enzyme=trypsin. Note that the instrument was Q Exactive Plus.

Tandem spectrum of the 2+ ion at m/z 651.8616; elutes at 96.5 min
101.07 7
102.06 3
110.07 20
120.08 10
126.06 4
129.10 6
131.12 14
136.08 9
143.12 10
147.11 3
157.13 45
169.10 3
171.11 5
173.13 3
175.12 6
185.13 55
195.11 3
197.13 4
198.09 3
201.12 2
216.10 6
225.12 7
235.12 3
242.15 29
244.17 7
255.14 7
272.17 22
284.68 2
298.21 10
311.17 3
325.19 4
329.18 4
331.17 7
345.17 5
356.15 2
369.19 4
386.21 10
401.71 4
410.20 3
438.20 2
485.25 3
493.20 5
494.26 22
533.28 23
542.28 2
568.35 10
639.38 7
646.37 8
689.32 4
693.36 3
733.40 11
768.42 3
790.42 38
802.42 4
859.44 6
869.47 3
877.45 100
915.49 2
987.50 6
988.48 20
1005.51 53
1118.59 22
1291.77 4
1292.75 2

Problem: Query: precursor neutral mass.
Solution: In daltons, 1301.709, from (m/z − 1.00728) × 2.

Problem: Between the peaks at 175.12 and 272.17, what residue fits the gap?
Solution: Gap of 97.05 observed, consistent with residue mass 97.05 for proline (P).

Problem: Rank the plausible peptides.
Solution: AIIQSGSIFNPR (99%)

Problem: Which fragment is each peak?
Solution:
- 101.07: Q immonium
- 120.08: F immonium
- 157.13: a2
- 173.13: SI-CO internal
- 175.12: y1
- 185.13: b2
- 198.09: QS-H2O internal
- 201.12: SI internal
- 216.10: QS internal
- 242.15: IQ internal
- 255.14: y2-NH3
- 272.17: y2
- 298.21: b3
- 311.17: IQS-H2O internal
- 329.18: IQS internal
- 369.19: y3-NH3
- 386.21: y3
- 494.26: y9-H2O++
- 533.28: y4
- 646.37: y5
- 733.40: y6
- 790.42: y7
- 859.44: y8-H2O
- 877.45: y8
- 987.50: y9-H2O
- 988.48: y9-NH3
- 1005.51: y9
- 1118.59: y10
Likely also present: VAPEEHPVLLTEAPLNPK (3+, m/z 652.02): y1 147.11, b2 171.11, y2 244.17, y5 568.35, y6 639.38, y7 768.42, y8 869.47, y12 1291.77